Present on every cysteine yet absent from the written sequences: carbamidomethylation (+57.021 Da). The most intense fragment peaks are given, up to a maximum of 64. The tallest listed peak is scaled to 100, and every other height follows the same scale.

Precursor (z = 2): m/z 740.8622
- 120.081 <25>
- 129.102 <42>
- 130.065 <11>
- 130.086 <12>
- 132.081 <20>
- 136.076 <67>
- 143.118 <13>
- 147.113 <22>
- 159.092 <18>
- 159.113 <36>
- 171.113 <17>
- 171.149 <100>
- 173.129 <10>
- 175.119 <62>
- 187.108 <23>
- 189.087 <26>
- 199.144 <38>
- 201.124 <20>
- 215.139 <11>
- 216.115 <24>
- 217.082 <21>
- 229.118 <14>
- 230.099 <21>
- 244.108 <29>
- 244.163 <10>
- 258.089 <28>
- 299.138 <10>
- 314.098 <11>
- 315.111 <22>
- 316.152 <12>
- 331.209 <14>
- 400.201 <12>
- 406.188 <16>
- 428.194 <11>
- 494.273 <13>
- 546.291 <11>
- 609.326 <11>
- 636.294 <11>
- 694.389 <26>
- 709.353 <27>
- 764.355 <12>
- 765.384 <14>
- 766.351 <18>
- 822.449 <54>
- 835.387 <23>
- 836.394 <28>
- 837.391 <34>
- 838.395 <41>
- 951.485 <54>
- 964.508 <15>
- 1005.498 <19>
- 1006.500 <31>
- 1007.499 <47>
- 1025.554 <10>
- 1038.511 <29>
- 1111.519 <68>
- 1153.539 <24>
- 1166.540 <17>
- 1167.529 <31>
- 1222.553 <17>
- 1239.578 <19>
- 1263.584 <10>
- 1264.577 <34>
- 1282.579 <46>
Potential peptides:
- VVEDSLEYEIER - 99%
Modifications: none
Formula: C64H101N15O25
Calculated mass: 1479.7093 Da
Stretches of unproven order: E9-E11
Assignments: 171.149 -> a(2) | 136.076 -> immonium Y | 175.119 -> y(1) | 951.485 -> y(7) | 1282.579 -> y(10) | 838.395 -> y(6) | 199.144 -> b(2) | 1264.577 -> y(10)-H2O | 1038.511 -> y(8) | 709.353 -> y(5) | 1153.539 -> y(9) | 316.152 -> int. DSL | 546.291 -> y(4)

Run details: Enzyme used for proteolysis: trypsin. Spectra were recorded on Q Exactive HF using HCD fragmentation.